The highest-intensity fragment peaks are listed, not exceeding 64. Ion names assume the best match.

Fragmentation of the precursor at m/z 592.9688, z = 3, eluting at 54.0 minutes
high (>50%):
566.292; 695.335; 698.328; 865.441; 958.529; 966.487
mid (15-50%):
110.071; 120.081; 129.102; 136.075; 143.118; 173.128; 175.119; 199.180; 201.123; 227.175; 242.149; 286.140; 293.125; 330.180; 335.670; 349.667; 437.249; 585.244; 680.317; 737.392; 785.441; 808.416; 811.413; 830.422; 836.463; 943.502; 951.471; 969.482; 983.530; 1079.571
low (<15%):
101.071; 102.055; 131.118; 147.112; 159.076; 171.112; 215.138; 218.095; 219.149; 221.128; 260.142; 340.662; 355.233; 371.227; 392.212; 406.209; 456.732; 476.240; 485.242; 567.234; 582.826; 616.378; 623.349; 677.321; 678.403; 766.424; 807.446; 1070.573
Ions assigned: y1 +R (175.12), y3 +YV (437.25), y4 +E (566.29), y5 +E (695.34), y6 +L (808.42), y7 +G (865.44), y8 +T (966.49), y9 +I (1079.57), b5 (585.24), b5++ (293.13), b6 +L (698.33), b6++ (349.67), b7 +I (811.41), b7++ (406.21), b8++ +T (456.73), b9 +G (969.48), b9++ (485.24), y5-H2O (677.32), b5-H2O (567.23), b6-H2O (680.32), b6-H2O++ (340.66), b9-H2O (951.47), b9-H2O++ (476.24), a2 (218.10), int GL-CO (143.12), int TG (159.08), int GL (171.11), int LI-CO (199.18), int TL (215.14), int LI (227.18), imm E (102.06), imm H (110.07), imm Y (136.08)
Peptide: (carb)-MATHTLITGLEEYVR
Assignment confidence: 99%
Mods: carbamylation on the N-terminus; Chemical formula: C77H125N21O25S; Calculated monoisotopic mass: 1775.8876 Da; Matched intensity: 62%; Bonds covered: 9 of 14; Taxon: Homo sapiens; Measured neutral mass: 1775.885 Da

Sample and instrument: Sample origin: Homo sapiens. Experimental condition: clinical group: histologically normal; time: fetal; material: brain; extract: SDS-PAGE gel protein fractionation; method: gel fractionation, LTQ Orbitrap Velos; fraction: 07. Enzymatic digestion was performed using trypsin. The spectra were recorded with HCD fragmentation.